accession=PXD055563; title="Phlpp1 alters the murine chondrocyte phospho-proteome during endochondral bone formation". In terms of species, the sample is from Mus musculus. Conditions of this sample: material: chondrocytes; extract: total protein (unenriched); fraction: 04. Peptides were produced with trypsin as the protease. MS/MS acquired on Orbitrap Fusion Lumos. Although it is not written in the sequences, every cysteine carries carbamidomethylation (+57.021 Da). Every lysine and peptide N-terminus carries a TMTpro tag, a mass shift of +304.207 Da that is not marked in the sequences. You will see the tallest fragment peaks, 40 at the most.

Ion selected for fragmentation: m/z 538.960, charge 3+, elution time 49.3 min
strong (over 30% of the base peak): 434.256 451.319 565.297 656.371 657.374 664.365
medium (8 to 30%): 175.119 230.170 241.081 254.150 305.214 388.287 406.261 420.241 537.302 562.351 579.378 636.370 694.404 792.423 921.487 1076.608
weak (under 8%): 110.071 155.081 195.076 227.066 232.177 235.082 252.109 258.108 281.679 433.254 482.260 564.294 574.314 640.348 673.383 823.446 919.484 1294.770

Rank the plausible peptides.
EMVQEDQK
Probability: 99%

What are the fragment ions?
int QE at 258.108, y2-NH3(2+) at 281.679, cleaved tag at 305.214, a1 at 406.261, b1 at 434.256, y1 at 451.319, a2 at 537.302, y2-NH3 at 562.351, b2 at 565.297, y2 at 579.378, a3 at 636.370, b3 at 664.365, y3 at 694.404, b4 at 792.423, y4 at 823.446

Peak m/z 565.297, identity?
The ion observed at m/z 565.297 is b2. It represents the first 2 residues (EM), charge 1+.

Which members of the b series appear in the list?
b1, b2, b3 and b4.

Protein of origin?
ADP-ribosylation factor-binding protein GGA1 (Gga1, Q8R0H9), residues 199 to 206.